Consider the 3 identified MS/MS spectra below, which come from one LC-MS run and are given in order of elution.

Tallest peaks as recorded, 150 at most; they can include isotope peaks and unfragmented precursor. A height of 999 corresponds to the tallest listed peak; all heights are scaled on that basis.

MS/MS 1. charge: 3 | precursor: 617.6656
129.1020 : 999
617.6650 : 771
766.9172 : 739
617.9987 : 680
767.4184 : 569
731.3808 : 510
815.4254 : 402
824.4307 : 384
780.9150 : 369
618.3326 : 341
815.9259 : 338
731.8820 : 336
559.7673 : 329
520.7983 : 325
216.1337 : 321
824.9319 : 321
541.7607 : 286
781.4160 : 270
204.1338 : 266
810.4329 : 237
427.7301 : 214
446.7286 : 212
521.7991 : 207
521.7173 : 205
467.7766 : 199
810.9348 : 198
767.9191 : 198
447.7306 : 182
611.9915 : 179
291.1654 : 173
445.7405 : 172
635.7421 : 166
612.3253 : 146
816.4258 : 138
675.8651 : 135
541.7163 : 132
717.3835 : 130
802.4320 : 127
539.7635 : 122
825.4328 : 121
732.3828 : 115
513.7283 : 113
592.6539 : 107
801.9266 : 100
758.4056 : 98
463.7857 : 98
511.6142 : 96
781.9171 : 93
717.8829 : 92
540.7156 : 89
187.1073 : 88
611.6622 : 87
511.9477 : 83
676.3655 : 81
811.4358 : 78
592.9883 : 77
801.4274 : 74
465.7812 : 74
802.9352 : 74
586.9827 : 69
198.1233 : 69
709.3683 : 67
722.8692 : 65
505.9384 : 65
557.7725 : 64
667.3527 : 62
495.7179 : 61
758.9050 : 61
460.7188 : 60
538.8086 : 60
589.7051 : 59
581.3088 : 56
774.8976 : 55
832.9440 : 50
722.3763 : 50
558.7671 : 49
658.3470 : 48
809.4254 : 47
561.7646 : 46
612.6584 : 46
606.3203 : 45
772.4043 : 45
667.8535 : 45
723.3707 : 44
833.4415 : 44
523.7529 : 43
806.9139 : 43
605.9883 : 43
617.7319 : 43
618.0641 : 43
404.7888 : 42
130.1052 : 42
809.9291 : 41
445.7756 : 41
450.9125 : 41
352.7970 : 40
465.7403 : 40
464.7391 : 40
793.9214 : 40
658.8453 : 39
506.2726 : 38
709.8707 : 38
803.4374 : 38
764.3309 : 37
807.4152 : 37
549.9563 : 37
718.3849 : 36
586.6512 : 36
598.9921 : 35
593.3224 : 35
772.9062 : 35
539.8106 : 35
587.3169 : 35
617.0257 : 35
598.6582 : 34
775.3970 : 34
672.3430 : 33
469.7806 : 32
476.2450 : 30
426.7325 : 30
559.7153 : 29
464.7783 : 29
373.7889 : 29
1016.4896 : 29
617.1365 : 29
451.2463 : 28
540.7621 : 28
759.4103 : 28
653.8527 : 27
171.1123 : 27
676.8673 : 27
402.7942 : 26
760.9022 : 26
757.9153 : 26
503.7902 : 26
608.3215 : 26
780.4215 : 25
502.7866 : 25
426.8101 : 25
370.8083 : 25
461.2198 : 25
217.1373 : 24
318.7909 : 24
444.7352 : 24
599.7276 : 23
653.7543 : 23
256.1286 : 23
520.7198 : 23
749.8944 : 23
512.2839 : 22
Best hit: NSNRYERLKATQVSKG
ID confidence: near certain, 99%
Intensity explained: 39%
Protein's organism: Homo sapiens
Observed mass: 1849.975 Da
Identified fragments: 187.1073 -> y2-NH3 | 204.1338 -> y2 | 291.1654 -> y3 | 460.7188 -> b7²⁺ | 461.2198 -> b7²⁺ iso1 | 581.3088 -> b9²⁺ | 611.6622 -> precursor-H2O³⁺ | 611.9915 -> precursor-NH3³⁺ | 612.3253 -> precursor-NH3³⁺ iso1 | 612.6584 -> precursor-NH3³⁺ iso2 | 617.6650 -> precursor³⁺ | 617.9987 -> precursor³⁺ iso1 | 618.3326 -> precursor³⁺ iso2 | 658.3470 -> b11-H2O²⁺ | 658.8453 -> b11-H2O²⁺ iso1 | 667.3527 -> b11²⁺ | 667.8535 -> b11²⁺ iso1 | 722.3763 -> b12-H2O²⁺ | 722.8692 -> b12-NH3²⁺ | 723.3707 -> b12-NH3²⁺ iso1 | 731.3808 -> b12²⁺ | 731.8820 -> b12²⁺ iso1 | 732.3828 -> b12²⁺ iso2 | 764.3309 -> b6 | 772.4043 -> b13-NH3²⁺ | 772.9062 -> b13-NH3²⁺ iso1 | 780.9150 -> b13²⁺ | 781.4160 -> b13²⁺ iso1 | 781.9171 -> b13²⁺ iso2 | 815.4254 -> b14-H2O²⁺ | 815.9259 -> b14-H2O²⁺ iso1 | 816.4258 -> b14-H2O²⁺ iso2 | 824.4307 -> b14²⁺ | 824.9319 -> b14²⁺ iso1 | 825.4328 -> b14²⁺ iso2 | 1016.4896 -> b8-NH3

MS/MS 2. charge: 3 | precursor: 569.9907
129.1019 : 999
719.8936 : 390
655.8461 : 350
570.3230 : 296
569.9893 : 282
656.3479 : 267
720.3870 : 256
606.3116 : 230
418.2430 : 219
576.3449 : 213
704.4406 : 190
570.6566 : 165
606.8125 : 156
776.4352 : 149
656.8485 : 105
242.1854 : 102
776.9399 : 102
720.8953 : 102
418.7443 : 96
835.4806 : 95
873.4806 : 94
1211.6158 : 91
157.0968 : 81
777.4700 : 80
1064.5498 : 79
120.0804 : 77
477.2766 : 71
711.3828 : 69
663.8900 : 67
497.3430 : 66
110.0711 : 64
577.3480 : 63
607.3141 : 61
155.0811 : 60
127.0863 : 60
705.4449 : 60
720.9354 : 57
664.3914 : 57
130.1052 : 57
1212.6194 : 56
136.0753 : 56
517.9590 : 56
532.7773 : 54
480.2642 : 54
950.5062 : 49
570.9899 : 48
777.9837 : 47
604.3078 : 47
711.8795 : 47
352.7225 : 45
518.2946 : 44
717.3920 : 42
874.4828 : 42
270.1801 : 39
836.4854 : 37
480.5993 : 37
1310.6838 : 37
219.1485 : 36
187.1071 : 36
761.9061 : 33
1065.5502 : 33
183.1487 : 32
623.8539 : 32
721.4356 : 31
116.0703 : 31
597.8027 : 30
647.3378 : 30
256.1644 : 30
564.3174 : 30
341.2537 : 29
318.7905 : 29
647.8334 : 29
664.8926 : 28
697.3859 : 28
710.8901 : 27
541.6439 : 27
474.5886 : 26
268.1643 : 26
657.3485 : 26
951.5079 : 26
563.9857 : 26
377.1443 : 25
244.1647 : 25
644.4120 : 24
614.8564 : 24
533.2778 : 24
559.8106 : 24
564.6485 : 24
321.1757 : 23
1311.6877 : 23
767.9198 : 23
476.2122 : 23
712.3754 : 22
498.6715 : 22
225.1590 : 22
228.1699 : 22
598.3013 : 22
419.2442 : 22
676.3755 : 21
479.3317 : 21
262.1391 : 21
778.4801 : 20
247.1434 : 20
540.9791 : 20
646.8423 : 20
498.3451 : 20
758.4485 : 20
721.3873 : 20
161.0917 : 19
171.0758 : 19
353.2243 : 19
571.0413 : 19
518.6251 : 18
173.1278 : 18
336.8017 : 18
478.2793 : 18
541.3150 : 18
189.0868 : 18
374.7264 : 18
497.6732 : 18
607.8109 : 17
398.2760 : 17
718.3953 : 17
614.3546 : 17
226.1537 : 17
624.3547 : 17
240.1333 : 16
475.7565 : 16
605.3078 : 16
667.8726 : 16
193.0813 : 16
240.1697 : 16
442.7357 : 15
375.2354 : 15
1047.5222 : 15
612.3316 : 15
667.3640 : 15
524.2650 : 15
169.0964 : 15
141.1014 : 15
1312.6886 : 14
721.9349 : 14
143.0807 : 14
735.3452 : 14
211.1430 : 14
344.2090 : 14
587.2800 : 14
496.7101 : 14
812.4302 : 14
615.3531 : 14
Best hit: GVIKVFNDMKVRKSS
ID confidence: near certain, 99%
Intensity explained: 77%
Protein's organism: Homo sapiens
Observed mass: 1706.950 Da
Identified fragments: 120.0804 -> immonium F | 129.1019 -> a2 | 130.1052 -> a2 iso1 | 157.0968 -> b2 | 161.0917 -> y3²⁺ | 193.0813 -> y2 | 219.1485 -> int. VF-CO | 228.1699 -> int. KV | 240.1697 -> b5-H2O²⁺ | 242.1854 -> a3 | 247.1434 -> int. VF | 270.1801 -> b3 | 321.1757 -> y3 | 341.2537 -> int. VIK | 344.2090 -> y6-NH3²⁺ | 352.7225 -> y6²⁺ | 353.2243 -> y6²⁺ iso1 | 375.2354 -> int. KVF | 377.1443 -> int. FND | 398.2760 -> b4 | 418.2430 -> y7²⁺ | 418.7443 -> y7²⁺ iso1 | 419.2442 -> y7²⁺ iso2 | 475.7565 -> y8²⁺ | 476.2122 -> int. VFND | 477.2766 -> y4 | 478.2793 -> y4 iso1 | 479.3317 -> b5-H2O | 480.2642 -> y12³⁺ | 480.5993 -> y12³⁺ iso1 | 497.3430 -> b5 | 498.3451 -> b5 iso1 | 517.9590 -> y13³⁺ | 518.2946 -> y13³⁺ iso1 | 518.6251 -> y13³⁺ iso2 | 524.2650 -> y9-NH3²⁺ | 532.7773 -> y9²⁺ | 533.2778 -> y9²⁺ iso1 | 563.9857 -> precursor-H2O³⁺ | 564.3174 -> precursor-NH3³⁺ | 564.6485 -> precursor-NH3³⁺ iso1 | 569.9893 -> precursor³⁺ | 570.3230 -> precursor³⁺ iso1 | 570.6566 -> precursor³⁺ iso2 | 570.9899 -> precursor³⁺ iso3 | 576.3449 -> y5 | 577.3480 -> y5 iso1 | 597.8027 -> y10-NH3²⁺ | 598.3013 -> y10-NH3²⁺ iso1 | 606.3116 -> y10²⁺ | 606.8125 -> y10²⁺ iso1 | 607.3141 -> y10²⁺ iso2 | 607.8109 -> y10²⁺ iso3 | 644.4120 -> b6 | 646.8423 -> y11-H2O²⁺ | 647.3378 -> y11-NH3²⁺ | 647.8334 -> y11-NH3²⁺ iso1 | 655.8461 -> y11²⁺ | 656.3479 -> y11²⁺ iso1 | 656.8485 -> y11²⁺ iso2 | 657.3485 -> y11²⁺ iso3 | 704.4406 -> y6 | 705.4449 -> y6 iso1 | 710.8901 -> y12-H2O²⁺ | 711.3828 -> y12-NH3²⁺ | 711.8795 -> y12-NH3²⁺ iso1 | 712.3754 -> y12-NH3²⁺ iso2 | 719.8936 -> y12²⁺ | 758.4485 -> b7 | 767.9198 -> y13-NH3²⁺ | 776.4352 -> y13²⁺ | 776.9399 -> y13²⁺ iso1 | 835.4806 -> y7 | 836.4854 -> y7 iso1 | 873.4806 -> b8 | 874.4828 -> b8 iso1 | 950.5062 -> y8 | 951.5079 -> y8 iso1 | 1047.5222 -> y9-NH3 | 1064.5498 -> y9 | 1065.5502 -> y9 iso1 | 1211.6158 -> y10 | 1212.6194 -> y10 iso1 | 1310.6838 -> y11 | 1311.6877 -> y11 iso1 | 1312.6886 -> y11 iso2

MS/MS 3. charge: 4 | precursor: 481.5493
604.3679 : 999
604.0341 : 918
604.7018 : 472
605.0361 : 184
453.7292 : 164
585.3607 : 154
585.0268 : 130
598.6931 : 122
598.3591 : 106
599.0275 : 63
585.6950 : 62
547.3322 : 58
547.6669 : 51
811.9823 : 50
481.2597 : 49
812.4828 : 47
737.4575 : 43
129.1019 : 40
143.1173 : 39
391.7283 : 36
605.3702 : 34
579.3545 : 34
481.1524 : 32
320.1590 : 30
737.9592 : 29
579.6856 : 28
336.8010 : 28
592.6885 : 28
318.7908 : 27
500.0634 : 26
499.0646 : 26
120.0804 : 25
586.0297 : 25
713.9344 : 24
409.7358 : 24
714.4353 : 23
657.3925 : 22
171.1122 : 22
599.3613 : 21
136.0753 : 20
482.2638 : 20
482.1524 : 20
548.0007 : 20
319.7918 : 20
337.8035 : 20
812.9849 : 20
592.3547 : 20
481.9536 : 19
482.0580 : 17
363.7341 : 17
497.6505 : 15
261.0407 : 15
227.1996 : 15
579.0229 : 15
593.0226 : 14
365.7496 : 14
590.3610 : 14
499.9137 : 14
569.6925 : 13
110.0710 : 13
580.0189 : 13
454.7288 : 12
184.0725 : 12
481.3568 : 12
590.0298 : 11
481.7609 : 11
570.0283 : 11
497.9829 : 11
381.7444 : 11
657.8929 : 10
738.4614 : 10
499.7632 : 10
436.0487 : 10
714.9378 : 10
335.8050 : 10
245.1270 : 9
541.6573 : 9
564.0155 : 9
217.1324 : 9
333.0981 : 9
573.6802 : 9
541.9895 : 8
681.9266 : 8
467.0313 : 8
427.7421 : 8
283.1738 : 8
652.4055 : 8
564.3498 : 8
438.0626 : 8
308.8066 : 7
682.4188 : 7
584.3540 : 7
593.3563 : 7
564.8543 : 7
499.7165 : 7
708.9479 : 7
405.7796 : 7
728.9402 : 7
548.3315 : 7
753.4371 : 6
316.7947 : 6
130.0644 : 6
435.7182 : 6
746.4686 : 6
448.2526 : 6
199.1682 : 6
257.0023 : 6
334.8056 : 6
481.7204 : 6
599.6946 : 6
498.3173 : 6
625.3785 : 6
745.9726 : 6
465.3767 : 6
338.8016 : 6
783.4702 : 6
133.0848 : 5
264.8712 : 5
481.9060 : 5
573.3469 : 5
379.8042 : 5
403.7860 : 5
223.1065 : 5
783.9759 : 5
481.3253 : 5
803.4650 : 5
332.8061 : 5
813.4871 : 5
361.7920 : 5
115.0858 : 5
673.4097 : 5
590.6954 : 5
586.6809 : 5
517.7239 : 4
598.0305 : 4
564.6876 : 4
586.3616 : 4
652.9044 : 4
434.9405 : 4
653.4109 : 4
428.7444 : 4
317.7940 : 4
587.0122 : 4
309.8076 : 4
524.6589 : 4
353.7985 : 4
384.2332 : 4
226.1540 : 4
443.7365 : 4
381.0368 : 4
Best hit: IGLGRIGQAIARRLKPFG
ID confidence: very likely, 90%
Intensity explained: 66%
Protein's organism: Homo sapiens
Observed mass: 1922.168 Da
Identified fragments: 120.0804 -> immonium F | 143.1173 -> a2 | 171.1122 -> b2 | 217.1324 -> int. PF-CO | 223.1065 -> y2 | 226.1540 -> int. KP | 245.1270 -> int. PF | 320.1590 -> y3 | 384.2332 -> int. GLGR | 448.2526 -> y4 | 547.3322 -> y15³⁺ | 547.6669 -> y15³⁺ iso1 | 548.0007 -> y15³⁺ iso2 | 548.3315 -> y15³⁺ iso3 | 585.0268 -> y16³⁺ | 585.3607 -> y16³⁺ iso1 | 585.6950 -> y16³⁺ iso2 | 586.0297 -> y16³⁺ iso3 | 604.0341 -> y17³⁺ | 604.3679 -> y17³⁺ iso1 | 604.7018 -> y17³⁺ iso2 | 605.0361 -> y17³⁺ iso3 | 657.3925 -> y12²⁺ | 657.8929 -> y12²⁺ iso1 | 673.4097 -> b13-NH3²⁺ | 681.9266 -> b13²⁺ | 713.9344 -> y13²⁺ | 714.4353 -> y13²⁺ iso1 | 714.9378 -> y13²⁺ iso2 | 783.4702 -> y14-NH3²⁺ | 783.9759 -> y14-NH3²⁺ iso1 | 811.9823 -> y15-NH3²⁺ | 812.4828 -> y15-NH3²⁺ iso1 | 812.9849 -> y15-NH3²⁺ iso2 | 813.4871 -> y15-NH3²⁺ iso3

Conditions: The sample comes from Homo sapiens. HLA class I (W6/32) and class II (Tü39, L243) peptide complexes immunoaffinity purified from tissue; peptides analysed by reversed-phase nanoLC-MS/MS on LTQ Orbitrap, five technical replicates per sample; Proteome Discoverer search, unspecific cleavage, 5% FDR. Sample details: material: tumor tissue; clinical group: clear cell renal cell carcinoma; extract: HLA class II peptides (Tü39 and L243 immunoprecipitation). Was there a digestion step? No, the peptides were measured without protease treatment. The mass spectrometer used was LTQ Orbitrap, with HCD as the fragmentation method.